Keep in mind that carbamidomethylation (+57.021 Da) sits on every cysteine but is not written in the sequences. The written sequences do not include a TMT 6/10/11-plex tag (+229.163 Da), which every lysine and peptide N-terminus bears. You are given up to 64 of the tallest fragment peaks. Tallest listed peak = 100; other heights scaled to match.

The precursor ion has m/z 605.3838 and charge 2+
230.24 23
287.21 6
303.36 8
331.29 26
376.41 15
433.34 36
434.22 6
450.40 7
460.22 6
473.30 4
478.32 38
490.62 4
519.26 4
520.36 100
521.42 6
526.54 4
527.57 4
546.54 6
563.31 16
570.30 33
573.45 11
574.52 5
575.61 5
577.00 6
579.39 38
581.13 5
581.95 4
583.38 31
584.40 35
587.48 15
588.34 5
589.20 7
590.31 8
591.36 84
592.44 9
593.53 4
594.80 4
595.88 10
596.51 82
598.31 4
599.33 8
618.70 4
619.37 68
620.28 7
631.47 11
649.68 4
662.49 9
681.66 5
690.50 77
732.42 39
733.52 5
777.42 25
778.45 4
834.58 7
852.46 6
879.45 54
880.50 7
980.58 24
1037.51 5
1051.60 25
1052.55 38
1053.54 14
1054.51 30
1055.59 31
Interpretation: TFLVSGK - confident
Precursor error: -0.3 ppm | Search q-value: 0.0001 | Source protein: FYVE, RhoGEF and PH domain-containing protein 1 (Fgd1, P52734) | Location: 656-662 | Organism: Mus musculus | Neutral mass: 1208.753 Da | Order not fixed by the main ion series: none
Fragment matches: 520.36 is y3; 591.36 is b3; 596.51 is p-H2O++; 690.50 is b4; 619.37 is y4; 879.45 is y6; 732.42 is y5; 478.32 is b2; 433.34 is y2; 331.29 is b1; 777.42 is b5; 563.31 is a3; 376.41 is y1; 573.45 is b3-H2O; 662.49 is a4; 592.44 is b3 isotope; 303.36 is a1; 880.50 is y6 isotope; 620.28 is y4 isotope; 450.40 is a2; 834.58 is b6; 521.42 is y3 isotope; 460.22 is b2-H2O; 434.22 is y2 isotope; 574.52 is b3-H2O isotope; 733.52 is y5 isotope; 778.45 is b5 isotope

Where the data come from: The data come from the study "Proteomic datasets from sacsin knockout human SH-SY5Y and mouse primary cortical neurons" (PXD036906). Source species: Mus musculus. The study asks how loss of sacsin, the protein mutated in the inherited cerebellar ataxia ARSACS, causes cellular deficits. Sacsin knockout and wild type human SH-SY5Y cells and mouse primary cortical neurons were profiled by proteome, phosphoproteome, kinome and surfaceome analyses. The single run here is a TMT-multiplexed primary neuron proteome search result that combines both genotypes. The proteins were cleaved with trypsin. For these spectra the fragmentation method was CID. MS2 resolution: low (0.5 m/z tolerance).